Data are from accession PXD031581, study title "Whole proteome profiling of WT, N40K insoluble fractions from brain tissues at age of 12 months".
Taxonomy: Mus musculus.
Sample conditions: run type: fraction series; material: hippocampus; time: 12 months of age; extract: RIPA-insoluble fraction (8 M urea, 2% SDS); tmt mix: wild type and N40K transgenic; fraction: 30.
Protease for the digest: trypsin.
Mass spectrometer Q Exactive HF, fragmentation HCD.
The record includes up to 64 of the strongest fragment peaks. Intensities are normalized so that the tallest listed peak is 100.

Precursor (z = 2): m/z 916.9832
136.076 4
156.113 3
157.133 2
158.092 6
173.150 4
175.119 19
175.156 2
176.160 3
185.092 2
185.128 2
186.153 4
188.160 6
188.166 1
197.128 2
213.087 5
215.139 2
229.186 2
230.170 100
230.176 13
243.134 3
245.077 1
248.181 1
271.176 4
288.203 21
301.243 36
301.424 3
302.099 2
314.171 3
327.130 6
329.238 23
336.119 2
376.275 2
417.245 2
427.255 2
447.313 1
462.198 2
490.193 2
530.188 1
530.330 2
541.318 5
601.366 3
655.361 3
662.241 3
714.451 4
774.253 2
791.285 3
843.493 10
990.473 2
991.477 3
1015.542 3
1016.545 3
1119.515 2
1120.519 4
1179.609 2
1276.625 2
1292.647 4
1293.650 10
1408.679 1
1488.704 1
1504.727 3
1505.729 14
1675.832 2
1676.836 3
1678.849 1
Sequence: [TMT6plex]-VPDNYGDEIAIELR (high)
Mods: a TMT 6/10/11-plex tag on the N-terminus; Monoisotopic mass: 1831.9519 Da; Precursor mass error: -0.0 ppm; Matched intensity: 71%; Taxon: Mus musculus; Order taken from the database: P2-D3, G6-D7
Assignments:
| m/z | ion |
|---|---|
| 175.12 | y1 |
| 288.20 | y2 |
| 417.25 | y3 |
| 530.33 | y4 |
| 601.37 | y5 |
| 714.45 | y6 |
| 843.49 | y7 |
| 1015.54 | y9 |
| 1292.65 | y11 |
| 1504.73 | y13 |
| 329.24 | b1 |
| 541.32 | b3 |
| 655.36 | b4 |
| 990.47 | b7 |
| 1119.52 | b8 |
| 158.09 | y1-NH3 |
| 271.18 | y2-NH3 |
| 301.24 | a1 |
| 302.10 | internal GDE |
| 314.17 | internal EIA |
| 327.13 | internal PDN |
| 336.12 | internal YGD |
| 427.26 | internal EIAI |
| 490.19 | internal PDNY |
| 662.24 | internal PDNYGD |
| 136.08 | imm. Y |
| 230.17 | cleaved tag |
| 991.48 | b7+i |
| 1016.55 | y9+i |